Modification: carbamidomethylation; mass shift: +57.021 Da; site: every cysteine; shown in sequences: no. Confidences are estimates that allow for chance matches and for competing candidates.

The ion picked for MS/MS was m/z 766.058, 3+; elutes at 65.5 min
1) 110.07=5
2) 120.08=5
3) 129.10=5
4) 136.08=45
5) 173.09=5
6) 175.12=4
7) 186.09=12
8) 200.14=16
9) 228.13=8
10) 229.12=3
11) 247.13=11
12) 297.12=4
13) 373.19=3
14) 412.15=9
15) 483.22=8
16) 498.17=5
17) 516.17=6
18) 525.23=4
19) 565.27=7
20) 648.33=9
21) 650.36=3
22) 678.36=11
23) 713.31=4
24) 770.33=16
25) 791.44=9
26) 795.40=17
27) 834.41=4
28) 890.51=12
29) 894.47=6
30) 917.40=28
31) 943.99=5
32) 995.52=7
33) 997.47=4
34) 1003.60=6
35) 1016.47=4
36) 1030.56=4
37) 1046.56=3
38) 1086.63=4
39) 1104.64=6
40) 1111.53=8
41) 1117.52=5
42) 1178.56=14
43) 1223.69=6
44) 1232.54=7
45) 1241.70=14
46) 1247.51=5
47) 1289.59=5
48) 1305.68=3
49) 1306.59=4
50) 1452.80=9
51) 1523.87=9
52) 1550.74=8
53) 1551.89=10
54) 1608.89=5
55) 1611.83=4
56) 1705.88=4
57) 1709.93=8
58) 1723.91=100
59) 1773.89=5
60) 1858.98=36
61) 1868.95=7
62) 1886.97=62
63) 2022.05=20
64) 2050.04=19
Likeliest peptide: IGAGEHLLVITHPNVGDYYLD - confident
Modifications: none
Elemental formula: C105H158N26O32
Cleavages seen: 13 of 20
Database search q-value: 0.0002
Explained peaks: 110.07 is imm. H | 136.08 is imm. Y | 186.09 is internal-GAG | 229.12 is y2-H2O | 247.13 is y2 | 483.22 is internal-PNVGD | 565.27 is b6 | 650.36 is a7 | 678.36 is b7 | 791.44 is b8 | 890.51 is b9 | 943.99 is b18++ | 1003.60 is b10 | 1086.63 is b11-H2O | 1104.64 is b11 | 1223.69 is b12-H2O | 1241.70 is b12 | 1452.80 is b14 | 1608.89 is b16 | 1723.91 is b17 | 1858.98 is a18 | 1868.95 is y16 | 1886.97 is b18 | 2022.05 is a19 | 2050.04 is b19

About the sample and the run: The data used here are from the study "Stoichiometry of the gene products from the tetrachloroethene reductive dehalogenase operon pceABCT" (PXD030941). The sample was digested using trypsin. Instrument of acquisition: Orbitrap Exploris 480.